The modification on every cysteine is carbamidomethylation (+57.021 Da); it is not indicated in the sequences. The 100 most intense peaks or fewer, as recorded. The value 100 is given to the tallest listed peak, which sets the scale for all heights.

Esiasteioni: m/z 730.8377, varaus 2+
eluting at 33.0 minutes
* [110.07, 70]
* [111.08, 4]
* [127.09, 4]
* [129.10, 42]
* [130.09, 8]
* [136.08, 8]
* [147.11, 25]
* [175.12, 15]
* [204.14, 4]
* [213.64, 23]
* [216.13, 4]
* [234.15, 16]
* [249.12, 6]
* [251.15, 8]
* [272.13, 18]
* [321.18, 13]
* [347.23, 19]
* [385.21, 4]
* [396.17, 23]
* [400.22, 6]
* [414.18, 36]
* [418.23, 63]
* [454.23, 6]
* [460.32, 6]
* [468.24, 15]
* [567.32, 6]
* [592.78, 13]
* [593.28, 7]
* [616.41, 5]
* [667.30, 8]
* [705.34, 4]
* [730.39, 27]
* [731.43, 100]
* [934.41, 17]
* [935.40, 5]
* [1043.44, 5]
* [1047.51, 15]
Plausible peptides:
1. EFHLNDTGEPSSK | 99%
Precursor error: +2.0 ppm | Share of listed intensity explained: 61% | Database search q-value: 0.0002 | Organism: Dreissena polymorpha | Neutral mass: 1459.661 Da | Order not fixed by the main ion series: E1-F2, N5-D6, T7-E9
Peak assignments: immonium H at 110.07; immonium H iso1 at 111.08; y1-H2O at 129.10; y1-NH3 at 130.09; y1 at 147.11; y2-H2O at 216.13; y2 at 234.15; a2 at 249.12; int. HL at 251.15; int. PSS at 272.13; y3 at 321.18; b3-H2O at 396.17; y4-H2O at 400.22; b3 at 414.18; y4 at 418.23; y11^2 at 592.78; y11^2 iso1 at 593.28; y7 at 705.34; y9 at 934.41; b9 at 1043.44; y10 at 1047.51

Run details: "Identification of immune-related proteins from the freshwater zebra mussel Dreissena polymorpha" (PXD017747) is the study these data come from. Sample species: Dreissena polymorpha. The digestion used trypsin. These spectra were measured on Q Exactive HF.